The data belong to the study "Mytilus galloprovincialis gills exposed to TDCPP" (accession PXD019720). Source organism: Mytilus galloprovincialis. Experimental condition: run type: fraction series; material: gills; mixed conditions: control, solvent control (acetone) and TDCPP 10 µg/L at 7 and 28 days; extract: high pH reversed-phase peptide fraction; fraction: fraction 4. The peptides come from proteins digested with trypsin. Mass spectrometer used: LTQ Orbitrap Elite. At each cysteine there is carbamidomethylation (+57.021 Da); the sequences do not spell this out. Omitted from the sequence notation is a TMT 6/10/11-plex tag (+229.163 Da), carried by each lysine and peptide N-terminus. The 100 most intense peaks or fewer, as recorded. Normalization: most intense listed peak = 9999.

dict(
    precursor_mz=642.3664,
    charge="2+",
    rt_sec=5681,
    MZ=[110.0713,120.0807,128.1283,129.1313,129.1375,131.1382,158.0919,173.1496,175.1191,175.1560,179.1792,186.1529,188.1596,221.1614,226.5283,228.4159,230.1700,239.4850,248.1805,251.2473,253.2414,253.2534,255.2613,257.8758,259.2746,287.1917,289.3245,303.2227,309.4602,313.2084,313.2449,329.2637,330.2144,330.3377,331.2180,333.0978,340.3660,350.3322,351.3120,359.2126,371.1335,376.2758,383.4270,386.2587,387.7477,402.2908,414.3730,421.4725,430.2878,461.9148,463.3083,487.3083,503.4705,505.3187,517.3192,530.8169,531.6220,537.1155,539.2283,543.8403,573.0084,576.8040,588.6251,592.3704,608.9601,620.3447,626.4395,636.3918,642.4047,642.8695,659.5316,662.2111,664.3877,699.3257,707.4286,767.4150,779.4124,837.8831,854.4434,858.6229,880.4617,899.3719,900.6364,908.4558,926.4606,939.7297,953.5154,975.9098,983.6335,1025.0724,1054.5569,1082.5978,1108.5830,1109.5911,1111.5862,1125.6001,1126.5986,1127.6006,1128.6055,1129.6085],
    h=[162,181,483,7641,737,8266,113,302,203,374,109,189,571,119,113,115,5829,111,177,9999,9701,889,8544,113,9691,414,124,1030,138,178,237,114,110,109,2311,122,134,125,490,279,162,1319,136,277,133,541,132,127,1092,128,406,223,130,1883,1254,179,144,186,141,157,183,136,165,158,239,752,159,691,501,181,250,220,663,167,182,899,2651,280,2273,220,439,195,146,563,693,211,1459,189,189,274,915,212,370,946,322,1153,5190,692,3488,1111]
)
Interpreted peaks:
120.08	immonium F
128.13	tag reporter
129.13	tag reporter
129.14	tag reporter
131.14	tag reporter
230.17	intact tag
303.22	a1
331.22	b1
376.28	y1
402.29	a2
430.29	b2
487.31	y2-H2O
505.32	y2
517.32	b3
620.34	y3
636.39	a4
664.39	b4
767.42	y4
779.41	b5
854.44	y5
880.46	a6
908.46	b6
953.52	y6
Ranked matches:
#1 TVSFDEK: 99%
Formula: C52[13C]8H96N10[15N]2O18 | Intensity explained: 40% | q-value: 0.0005